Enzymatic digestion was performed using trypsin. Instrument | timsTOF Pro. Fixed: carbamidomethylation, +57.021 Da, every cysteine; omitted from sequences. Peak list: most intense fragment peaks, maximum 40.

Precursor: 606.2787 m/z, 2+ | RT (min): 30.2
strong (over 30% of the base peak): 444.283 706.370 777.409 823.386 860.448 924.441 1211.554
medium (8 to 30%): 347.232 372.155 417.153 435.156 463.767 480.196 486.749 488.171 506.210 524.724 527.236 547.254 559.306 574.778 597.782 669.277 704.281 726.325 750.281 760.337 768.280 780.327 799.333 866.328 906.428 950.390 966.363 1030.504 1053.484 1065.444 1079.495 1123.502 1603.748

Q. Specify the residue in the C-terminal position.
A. The residue is lysine (K).

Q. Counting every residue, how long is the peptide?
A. Peptide length = 11 residues.

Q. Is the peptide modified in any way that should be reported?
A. Yes, modified as follows: oxidation on M4.

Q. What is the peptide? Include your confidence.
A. TGEM[+15.9949]AFDPTVK - high

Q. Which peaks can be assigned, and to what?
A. 347.232 [y3] | 435.156 [b4] | 444.283 [y4] | 488.171 [b5-H2O] | 527.236 [y9++] | 559.306 [y5] | 704.281 [b7-CH4SO] | 706.370 [y6] | 750.281 [b7-H2O] | 768.280 [b7] | 777.409 [y7] | 860.448 [y8-CH4SO] | 906.428 [y8-H2O] | 924.441 [y8] | 1053.484 [y9] | 1065.444 [b10] | 1211.554 [precursor]

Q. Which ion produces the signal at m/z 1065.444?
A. Identity of m/z 1065.444: b10 - the first 10 residues (TGEMAFDPTV), charge 1+.

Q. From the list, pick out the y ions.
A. y3, y4, y5, y6, y7, y8 and y9.

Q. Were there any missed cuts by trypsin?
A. The peptide contains none.